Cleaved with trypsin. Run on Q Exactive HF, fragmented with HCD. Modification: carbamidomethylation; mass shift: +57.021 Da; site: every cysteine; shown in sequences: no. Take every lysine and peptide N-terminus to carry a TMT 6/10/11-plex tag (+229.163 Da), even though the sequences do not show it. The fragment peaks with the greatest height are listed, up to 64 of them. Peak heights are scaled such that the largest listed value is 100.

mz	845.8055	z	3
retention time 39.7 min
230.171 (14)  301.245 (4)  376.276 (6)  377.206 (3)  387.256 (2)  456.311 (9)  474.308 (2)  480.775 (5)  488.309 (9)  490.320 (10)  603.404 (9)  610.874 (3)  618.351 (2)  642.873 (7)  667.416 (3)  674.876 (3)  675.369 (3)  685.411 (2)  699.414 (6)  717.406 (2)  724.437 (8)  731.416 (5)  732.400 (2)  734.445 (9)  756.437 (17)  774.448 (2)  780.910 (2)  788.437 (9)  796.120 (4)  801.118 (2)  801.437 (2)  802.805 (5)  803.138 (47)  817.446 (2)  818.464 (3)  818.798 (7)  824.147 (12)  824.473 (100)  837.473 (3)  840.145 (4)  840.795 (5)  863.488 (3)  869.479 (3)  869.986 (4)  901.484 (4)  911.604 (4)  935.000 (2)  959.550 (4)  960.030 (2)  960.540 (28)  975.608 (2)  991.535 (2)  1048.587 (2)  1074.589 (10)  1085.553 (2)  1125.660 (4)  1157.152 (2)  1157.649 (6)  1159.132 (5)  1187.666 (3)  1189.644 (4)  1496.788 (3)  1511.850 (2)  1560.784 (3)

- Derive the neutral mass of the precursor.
  Computed: 2534.395 Da. Method: (m/z − 1.00728) × 3.

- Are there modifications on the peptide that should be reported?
  Yes: oxidation on M1 and oxidation on M6.

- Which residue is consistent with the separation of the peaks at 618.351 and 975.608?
  The distance between the peaks is 357.257, which fits the residue mass of lysine (K) with a TMT 6/10/11-plex tag, 357.258.

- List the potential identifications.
  M[+15.9949]QLKPM[+15.9949]EINPEMLNK
Match probability: 99%

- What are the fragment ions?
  [(230.171, "tag ion"), (376.276, "y1"), (377.206, "b1"), (480.775, "y6 2+"), (488.309, "b4 2+"), (490.320, "y2"), (603.404, "y3"), (618.351, "b3"), (674.876, "b7 2+"), (731.416, "b8 2+"), (734.445, "y4"), (780.910, "y11 2+"), (788.437, "b9 2+"), (824.473, "prec-CH4SO 3+"), (863.488, "y5"), (901.484, "b11 2+"), (911.604, "b4-CH4SO"), (960.540, "y6"), (975.608, "b4"), (1074.589, "y7"), (1187.666, "y8")]